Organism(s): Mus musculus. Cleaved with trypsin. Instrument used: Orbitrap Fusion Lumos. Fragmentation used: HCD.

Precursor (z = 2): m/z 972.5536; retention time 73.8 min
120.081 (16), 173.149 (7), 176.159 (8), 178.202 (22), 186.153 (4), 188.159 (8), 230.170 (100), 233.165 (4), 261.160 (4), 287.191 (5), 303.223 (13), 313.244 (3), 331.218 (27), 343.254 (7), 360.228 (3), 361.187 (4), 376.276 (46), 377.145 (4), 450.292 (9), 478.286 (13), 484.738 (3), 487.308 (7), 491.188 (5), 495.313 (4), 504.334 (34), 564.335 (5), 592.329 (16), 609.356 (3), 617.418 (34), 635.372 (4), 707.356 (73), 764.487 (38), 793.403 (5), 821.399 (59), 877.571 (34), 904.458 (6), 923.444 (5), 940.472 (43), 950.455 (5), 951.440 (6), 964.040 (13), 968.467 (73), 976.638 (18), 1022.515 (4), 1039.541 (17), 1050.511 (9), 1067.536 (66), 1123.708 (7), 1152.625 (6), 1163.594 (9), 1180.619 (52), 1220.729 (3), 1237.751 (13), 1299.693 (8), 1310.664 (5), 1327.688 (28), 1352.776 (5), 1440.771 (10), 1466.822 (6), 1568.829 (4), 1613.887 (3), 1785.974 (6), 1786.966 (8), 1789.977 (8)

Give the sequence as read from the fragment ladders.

In neutral form, the 2+ precursor at m/z 972.5536 has a mass of 1943.093 Da.

y series, reading in from the C-terminus, initial value water plus a proton (19.018):
y1 376.276: +357.258 = K(+229.16)
y2 504.334: +128.058 = Q
y3 617.418: +113.084 = L/I
y4 764.487: +147.069 = F
y5 877.571: +113.084 = L/I
y6 976.638: +99.067 = V
y7 1123.708: +147.070 = F
y8 1237.751: +114.043 = N
y9 1352.776: +115.025 = D
y10 1466.822: +114.046 = N
y11 1613.887: +147.065 = F
Mass difference, last y ion to MH+: 330.21 = T with the terminal +229.16

The b series goes from the N-terminus, and its starting value is a proton (1.007):
b1 331.218: +330.211 = T with the terminal +229.16
b2 478.286: +147.068 = F
b3 592.329: +114.043 = N
b4 707.356: +115.027 = D
b5 821.399: +114.043 = N
b6 968.467: +147.068 = F
b7 1067.536: +99.069 = V
b8 1180.619: +113.083 = L/I
b9 1327.688: +147.069 = F
b10 1440.771: +113.083 = L/I
b11 1568.829: +128.058 = Q
Step from the last b ion to MH+ less water: 357.26 = K(+229.16)

The match is [TMT6plex]-TFNDNFVLFLQK[TMT6plex] (calculated mass 1943.092 Da). The ladders do not distinguish L from I.

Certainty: almost certain
Peak identities:
- y1 +K[TMT6plex], 376.28
- y2 +Q, 504.33
- y3 +L, 617.42
- y4 +F, 764.49
- y5 +L, 877.57
- y6 +V, 976.64
- y7 +F, 1123.71
- y8 +N, 1237.75
- y9 +D, 1352.78
- y10 +N, 1466.82
- y11 +F, 1613.89
- b1 +[TMT6plex]-T, 331.22
- b2 +F, 478.29
- b3 +N, 592.33
- b4 +D, 707.36
- b5 +N, 821.40
- b6 +F, 968.47
- b7 +V, 1067.54
- b8 +L, 1180.62
- b9 +F, 1327.69
- b10 +L, 1440.77
- b11 +Q, 1568.83
- y2-NH3, 487.31
- y8-NH3, 1220.73
- b6-H2O, 950.46
- b6-NH3, 951.44
- b7-NH3, 1050.51
- b8-NH3, 1163.59
- b9-NH3, 1310.66
- a1, 303.22
- a2, 450.29
- a3, 564.34
- a5, 793.40
- a6, 940.47
- a7, 1039.54
- a8, 1152.63
- a9, 1299.69
- prec-NH3^2, 964.04
- internal-LF-CO, 233.17
- internal-LF, 261.16
- internal-FVL, 360.23
- internal-NFV, 361.19
- internal-FND, 377.15
- internal-FNDN, 491.19
- imm(F), 120.08
- whole tag, 230.17